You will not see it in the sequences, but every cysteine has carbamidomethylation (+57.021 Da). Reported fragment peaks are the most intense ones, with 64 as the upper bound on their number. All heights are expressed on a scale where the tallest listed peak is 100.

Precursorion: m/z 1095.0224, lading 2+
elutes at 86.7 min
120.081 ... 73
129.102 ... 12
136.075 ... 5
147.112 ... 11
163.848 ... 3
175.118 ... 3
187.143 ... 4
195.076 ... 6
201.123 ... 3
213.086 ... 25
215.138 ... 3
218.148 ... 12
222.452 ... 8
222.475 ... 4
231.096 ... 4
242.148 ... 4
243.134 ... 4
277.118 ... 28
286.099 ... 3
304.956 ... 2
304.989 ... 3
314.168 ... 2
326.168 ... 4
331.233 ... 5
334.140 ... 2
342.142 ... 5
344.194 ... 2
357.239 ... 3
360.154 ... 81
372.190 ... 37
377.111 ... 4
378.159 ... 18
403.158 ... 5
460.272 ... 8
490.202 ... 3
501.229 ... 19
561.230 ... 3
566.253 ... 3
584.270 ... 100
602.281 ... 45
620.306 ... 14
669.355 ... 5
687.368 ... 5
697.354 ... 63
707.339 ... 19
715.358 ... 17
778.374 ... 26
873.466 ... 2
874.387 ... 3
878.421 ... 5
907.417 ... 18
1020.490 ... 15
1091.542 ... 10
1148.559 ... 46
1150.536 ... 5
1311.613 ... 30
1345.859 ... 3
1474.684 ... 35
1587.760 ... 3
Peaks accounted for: 147.112 = y_1 +K, 218.148 = y_2 +A, 331.233 = y_3 +L, 460.272 = y_4 +E, 620.306 = y_5 +C, 707.339 = y_6 +S, 778.374 = y_7 +A, 907.417 = y_8 +E, 1020.490 = y_9 +L, 1091.542 = y_10 +A, 1148.559 = y_11 +G, 1311.613 = y_12 +Y, 1474.684 = y_13 +Y, 1587.760 = y_14 +I, 372.190 = b_3 +[Gln->pyro-Glu]-QIF, 501.229 = b_4 +E, 602.281 = b_5 +T, 715.358 = b_6 +I, 878.421 = b_7 +Y, 129.102 = y_1-H2O, 201.123 = y_2-NH3, 584.270 = b_5-H2O, 697.354 = b_6-H2O, 344.194 = a_3, 687.368 = a_6, 187.143 = int. TI-CO, 213.086 = int. ET-H2O, 215.138 = int. TI, 231.096 = int. ET, 242.148 = int. GAL, 243.134 = int. LE, 277.118 = int. FE, 314.168 = int. ALE, 377.111 = int. SCE, 120.081 = F immonium, 136.075 = Y immonium
Call: [Gln->pyro-Glu]-QIFETIYYGALEASCELAK
Estimated confidence: very high, 99%
Mods: cyclisation to pyroglutamate on the N-terminus
Chemical formula: C100H149N21O32S
Calculated monoisotopic mass: 2188.0398 Da
Precursor error: -4.4 ppm
Bonds covered: 16 of 18
Taxon: Mus musculus

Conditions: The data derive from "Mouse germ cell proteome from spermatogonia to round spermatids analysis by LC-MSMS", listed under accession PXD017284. Sample origin: Mus musculus. Recorded for this sample: material: male germ cells; fraction: fraction 4. Protease: trypsin. MS instrument: Q Exactive HF | fragmentation: HCD.